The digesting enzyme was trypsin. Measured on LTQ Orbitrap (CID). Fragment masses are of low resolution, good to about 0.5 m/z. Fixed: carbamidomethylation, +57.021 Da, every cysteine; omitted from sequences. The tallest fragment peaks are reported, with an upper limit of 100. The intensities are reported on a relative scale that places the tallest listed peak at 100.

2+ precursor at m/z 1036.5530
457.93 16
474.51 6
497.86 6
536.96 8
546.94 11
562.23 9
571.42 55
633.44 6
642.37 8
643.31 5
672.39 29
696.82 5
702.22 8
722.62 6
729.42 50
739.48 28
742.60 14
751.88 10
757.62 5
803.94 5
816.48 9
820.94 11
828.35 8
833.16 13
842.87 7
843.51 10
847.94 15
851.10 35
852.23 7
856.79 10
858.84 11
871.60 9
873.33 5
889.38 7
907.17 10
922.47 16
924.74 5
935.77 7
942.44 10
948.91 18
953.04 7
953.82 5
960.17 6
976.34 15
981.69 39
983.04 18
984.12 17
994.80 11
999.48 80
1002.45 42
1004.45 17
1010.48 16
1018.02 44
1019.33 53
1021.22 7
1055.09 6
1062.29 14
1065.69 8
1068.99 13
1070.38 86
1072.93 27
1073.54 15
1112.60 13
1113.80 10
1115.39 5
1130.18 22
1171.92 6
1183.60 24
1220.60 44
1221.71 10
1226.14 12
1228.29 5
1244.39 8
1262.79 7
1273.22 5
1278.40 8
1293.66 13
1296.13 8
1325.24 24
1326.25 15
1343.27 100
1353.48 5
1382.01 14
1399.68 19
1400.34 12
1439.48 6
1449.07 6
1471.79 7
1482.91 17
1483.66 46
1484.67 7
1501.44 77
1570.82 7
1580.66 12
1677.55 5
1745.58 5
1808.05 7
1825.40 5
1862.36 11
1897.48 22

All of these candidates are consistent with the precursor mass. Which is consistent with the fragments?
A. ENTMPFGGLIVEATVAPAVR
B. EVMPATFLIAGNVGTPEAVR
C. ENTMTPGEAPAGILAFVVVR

Chosen: B (EVMPATFLIAGNVGTPEAVR). Matches among the b and y ions: 2 for A, 21 for B and 3 for C.

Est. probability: 0.99
What each peak is: 571.42 [y5], 672.39 [y6 +T], 729.42 [y7 +G], 828.35 [y8 +V], 942.44 [y9 +N], 999.48 [y10 +G], 1070.38 [y11 +A], 1183.60 [y12 +I], 922.47 [y18^2], 889.38 [b8], 1002.45 [b9 +I], 1073.54 [b10 +A], 1244.39 [b12 +GN], 1501.44 [b15 +VGT], 1112.60 [b11-H2O], 1483.66 [b15-H2O], 1580.66 [b16-H2O], 1570.82 [a16]